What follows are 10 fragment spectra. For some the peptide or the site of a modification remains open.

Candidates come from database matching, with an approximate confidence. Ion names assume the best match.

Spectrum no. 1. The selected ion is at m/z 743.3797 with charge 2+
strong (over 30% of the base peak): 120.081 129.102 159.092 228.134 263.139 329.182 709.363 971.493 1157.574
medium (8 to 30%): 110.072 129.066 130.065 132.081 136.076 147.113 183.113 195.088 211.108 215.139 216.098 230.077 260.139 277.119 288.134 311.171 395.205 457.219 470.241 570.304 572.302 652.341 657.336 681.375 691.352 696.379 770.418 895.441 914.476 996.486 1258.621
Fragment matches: nothing assigned
Peptide: none found

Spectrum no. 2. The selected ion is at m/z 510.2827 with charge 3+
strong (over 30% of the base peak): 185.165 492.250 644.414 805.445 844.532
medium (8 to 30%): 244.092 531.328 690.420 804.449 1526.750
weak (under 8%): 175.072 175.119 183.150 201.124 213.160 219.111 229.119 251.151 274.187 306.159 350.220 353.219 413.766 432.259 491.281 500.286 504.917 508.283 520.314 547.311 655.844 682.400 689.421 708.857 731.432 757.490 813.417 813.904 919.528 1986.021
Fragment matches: nothing assigned
Peptide: no reliable match

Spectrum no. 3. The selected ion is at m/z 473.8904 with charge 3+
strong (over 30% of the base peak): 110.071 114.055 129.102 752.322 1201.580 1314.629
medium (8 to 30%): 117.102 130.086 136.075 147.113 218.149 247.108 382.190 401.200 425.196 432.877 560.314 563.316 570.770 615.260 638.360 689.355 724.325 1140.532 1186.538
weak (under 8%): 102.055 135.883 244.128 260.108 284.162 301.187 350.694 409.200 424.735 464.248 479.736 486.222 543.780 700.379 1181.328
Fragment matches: nothing assigned
Peptide: not identified

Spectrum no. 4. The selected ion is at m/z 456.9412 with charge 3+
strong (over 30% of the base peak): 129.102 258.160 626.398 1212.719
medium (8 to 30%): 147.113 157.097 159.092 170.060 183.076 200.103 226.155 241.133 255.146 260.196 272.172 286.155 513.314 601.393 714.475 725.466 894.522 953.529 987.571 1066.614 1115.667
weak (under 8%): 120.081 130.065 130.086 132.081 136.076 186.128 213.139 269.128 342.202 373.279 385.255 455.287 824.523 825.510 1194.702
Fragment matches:
y1	147.113
y2	260.196
y3	373.279
y1-H2O	129.102
y1-NH3	130.086
Peptide: VTHEKMVVALLK selected as M+1 - unlikely; else RGVLSIDIRSPR - unlikely; else LLDLRRPDEIK selected as M+1 - unlikely
More than one peptide fits the precursor and some of the fragments.

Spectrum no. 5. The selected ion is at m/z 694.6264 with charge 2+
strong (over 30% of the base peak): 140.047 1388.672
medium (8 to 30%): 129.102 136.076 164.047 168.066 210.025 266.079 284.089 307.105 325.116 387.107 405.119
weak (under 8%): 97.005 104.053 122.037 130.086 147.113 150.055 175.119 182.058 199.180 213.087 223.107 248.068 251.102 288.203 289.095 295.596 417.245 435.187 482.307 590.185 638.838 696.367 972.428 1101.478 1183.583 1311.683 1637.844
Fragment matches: nothing assigned
Peptide: unknown

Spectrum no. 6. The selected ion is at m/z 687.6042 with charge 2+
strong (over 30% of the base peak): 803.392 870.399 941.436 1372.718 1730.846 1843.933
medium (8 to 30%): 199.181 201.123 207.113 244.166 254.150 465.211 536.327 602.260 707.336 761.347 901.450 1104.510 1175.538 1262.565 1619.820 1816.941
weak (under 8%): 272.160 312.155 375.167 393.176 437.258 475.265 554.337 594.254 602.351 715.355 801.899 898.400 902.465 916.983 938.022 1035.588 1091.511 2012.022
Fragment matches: nothing assigned
Peptide: unidentified

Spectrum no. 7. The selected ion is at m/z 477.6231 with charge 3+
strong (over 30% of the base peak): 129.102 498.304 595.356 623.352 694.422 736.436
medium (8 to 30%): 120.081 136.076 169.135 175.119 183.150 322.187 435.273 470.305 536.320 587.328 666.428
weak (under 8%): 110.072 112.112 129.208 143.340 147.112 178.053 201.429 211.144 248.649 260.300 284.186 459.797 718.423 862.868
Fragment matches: nothing assigned
Peptide: no confident match

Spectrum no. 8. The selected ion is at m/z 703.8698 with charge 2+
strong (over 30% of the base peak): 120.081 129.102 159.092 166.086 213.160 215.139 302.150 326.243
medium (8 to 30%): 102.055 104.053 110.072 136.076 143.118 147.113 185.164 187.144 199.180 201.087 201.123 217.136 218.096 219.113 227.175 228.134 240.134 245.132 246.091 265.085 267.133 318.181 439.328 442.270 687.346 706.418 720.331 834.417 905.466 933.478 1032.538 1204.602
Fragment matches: nothing assigned
Peptide: no confident match

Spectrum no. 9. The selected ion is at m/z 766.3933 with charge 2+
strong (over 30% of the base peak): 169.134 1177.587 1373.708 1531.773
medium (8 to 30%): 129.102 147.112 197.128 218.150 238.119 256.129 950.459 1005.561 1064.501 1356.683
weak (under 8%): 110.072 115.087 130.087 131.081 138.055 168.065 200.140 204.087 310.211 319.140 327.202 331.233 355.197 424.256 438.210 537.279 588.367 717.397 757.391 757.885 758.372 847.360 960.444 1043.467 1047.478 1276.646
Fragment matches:
y1	147.112
y2	218.150
y14	1373.708
y1-H2O	129.102
y1-NH3	130.087
y2-H2O	200.140
y14-NH3	1356.683
a2	131.081
p-H2O++	757.391
p-NH3++	757.885
p	1531.773
SAP-H2O internal	238.119
SAP internal	256.129
Peptide: SASQSAPRNGISSAAK - unlikely; else RVTGSPGNNC(cam)SLAAK - unlikely
More than one peptide fits the precursor and some of the fragments.

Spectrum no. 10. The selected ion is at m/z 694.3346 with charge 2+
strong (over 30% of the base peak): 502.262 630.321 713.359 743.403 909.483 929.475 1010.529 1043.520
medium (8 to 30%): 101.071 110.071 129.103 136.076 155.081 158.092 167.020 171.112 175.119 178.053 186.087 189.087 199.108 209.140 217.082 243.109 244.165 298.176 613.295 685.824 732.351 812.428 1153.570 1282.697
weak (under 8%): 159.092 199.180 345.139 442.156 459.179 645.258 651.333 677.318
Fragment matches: nothing assigned
Peptide: not identified

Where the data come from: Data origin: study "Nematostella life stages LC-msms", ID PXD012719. The analysed material came from Nematostella vectensis. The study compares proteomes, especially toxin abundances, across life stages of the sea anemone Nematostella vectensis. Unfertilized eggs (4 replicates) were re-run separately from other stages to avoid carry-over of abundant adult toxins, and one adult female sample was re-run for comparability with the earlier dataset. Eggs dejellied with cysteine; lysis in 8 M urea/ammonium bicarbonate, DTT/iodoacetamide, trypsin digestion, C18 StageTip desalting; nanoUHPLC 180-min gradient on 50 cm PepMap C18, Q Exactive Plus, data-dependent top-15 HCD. Digestion was done with trypsin. These are deconvoluted peaks, so an ion of higher charge, the precursor included, can appear at its 1+ m/z.